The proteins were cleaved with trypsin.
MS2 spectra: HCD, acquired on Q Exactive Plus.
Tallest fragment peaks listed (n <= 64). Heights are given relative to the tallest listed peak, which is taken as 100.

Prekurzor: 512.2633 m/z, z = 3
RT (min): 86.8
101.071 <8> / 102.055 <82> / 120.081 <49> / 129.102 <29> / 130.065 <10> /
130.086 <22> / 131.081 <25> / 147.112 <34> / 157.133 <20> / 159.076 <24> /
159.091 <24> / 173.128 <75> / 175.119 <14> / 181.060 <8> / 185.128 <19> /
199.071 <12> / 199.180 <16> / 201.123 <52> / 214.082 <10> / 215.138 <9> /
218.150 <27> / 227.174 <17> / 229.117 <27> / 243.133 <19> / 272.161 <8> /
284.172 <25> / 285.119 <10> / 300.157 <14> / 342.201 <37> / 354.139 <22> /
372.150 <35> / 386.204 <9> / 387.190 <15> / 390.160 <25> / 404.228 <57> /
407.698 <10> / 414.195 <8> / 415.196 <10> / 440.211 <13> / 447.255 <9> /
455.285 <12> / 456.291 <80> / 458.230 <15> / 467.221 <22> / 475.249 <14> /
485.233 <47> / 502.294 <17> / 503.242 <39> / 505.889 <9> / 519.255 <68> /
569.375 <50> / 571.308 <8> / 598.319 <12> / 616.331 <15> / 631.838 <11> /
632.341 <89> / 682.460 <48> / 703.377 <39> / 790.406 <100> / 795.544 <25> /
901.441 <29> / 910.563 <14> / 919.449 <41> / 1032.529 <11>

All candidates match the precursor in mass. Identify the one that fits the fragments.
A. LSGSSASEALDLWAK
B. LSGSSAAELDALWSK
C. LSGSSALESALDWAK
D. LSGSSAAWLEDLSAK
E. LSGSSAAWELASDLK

Candidate C.

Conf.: 0.99
Ions assigned: y1 (147.112); y2 (218.150); y3 (404.228); y4 (519.255); y5 (632.341); y6 (703.377); y7 (790.406); y8 (919.449); y9 (1032.529); b2 (201.123); b6 (503.242); b7 (616.331); y1-H2O (129.102); y1-NH3 (130.086); y7-NH3++ (387.190); y8-H2O (901.441); b5-H2O (414.195); b6-H2O (485.233); b7-H2O (598.319); a2 (173.128); a6 (475.249); internal SA-CO (131.081); internal AL-CO (157.133); internal SA (159.076); internal AL (185.128); internal LE-CO (215.138); internal LD (229.117); internal LE (243.133); internal SAL (272.161); internal ALD (300.157); internal LDW (415.196); imm E (102.055); imm W (159.091)